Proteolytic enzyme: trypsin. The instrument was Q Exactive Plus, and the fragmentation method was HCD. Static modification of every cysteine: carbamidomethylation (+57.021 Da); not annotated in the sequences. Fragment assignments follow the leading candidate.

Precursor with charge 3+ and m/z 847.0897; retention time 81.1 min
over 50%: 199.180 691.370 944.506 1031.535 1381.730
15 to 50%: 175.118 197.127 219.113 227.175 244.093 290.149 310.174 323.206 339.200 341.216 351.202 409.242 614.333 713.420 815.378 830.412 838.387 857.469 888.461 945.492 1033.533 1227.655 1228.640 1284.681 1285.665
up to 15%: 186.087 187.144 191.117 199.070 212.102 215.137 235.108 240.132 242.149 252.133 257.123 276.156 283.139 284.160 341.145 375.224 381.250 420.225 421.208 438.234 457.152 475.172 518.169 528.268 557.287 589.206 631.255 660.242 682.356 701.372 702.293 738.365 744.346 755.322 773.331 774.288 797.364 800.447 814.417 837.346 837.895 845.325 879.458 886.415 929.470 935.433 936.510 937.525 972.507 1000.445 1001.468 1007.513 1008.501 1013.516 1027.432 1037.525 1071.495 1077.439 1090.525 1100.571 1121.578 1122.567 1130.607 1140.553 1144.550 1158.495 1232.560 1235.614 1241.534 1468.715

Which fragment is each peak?
276.156 y2 | 375.224 y3 | 713.420 y6 | 800.447 y7 | 857.469 y8 | 944.506 y9 | 1031.535 y10 | 1130.607 y11 | 1227.655 y12 | 614.333 y12(2+) | 1284.681 y13 | 1381.730 y14 | 691.370 y14(2+) | 227.175 b2 | 528.268 b5 | 744.346 b7 | 815.378 b8 | 886.415 b9 | 1071.495 b11 | 1013.516 y10-H2O | 557.287 y11-NH3(2+) | 797.364 b8-H2O | 199.180 a2 | 186.087 AN internal | 197.127 PV internal | 242.149 LQ internal | 252.133 PGP internal | 257.123 AAN internal | 284.160 PVS internal | 339.200 PLQ internal | 341.216 LQV internal | 351.202 PGPV internal | 438.234 PGPVS internal

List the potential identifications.
1. IIADDSEAANASPGPVSSGSPLQVEK, probability 99%